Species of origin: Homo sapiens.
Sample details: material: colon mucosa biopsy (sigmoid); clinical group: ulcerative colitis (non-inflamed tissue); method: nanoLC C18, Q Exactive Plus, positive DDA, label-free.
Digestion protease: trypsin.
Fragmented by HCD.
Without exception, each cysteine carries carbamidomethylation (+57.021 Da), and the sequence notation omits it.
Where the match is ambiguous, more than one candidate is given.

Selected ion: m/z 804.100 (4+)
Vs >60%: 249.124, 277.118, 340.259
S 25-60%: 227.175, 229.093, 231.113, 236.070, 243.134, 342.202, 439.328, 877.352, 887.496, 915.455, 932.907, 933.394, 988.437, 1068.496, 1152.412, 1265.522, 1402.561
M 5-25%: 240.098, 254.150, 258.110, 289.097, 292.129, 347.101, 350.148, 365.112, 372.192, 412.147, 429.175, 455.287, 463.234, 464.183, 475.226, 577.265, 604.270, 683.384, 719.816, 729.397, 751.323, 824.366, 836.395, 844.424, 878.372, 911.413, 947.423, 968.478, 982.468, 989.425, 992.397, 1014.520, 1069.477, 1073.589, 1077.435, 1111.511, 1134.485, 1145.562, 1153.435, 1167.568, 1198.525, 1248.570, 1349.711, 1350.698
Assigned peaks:
475.226 y4
604.270 y5
877.352 y8
992.397 y9
1152.412 y10
1265.522 y11
1402.561 y12
932.907 y16^2+
277.118 b2
947.423 b8
372.192 b3-H2O
249.124 a2
350.148 internal PDH
429.175 internal ENNA
463.234 internal PDHI
Candidates, best first: {"EFLENNAELCQPDHIHICDGSEEENGR at M+1": "85%"}
Modifications: only the fixed ones | Molecular formula: C131H198N40O51S2 | Calculated mass: 3211.3571 Da | Matched intensity: 33% | Backbone bonds with an ion: 10 of 26 | Organism: Homo sapiens | Precursor neutral mass: 3212.371 Da (M+1 peak) | Stretches of unproven order: E1-F2, L3-E8, L9-Q11, P12-I15, G20-E22, E24-R27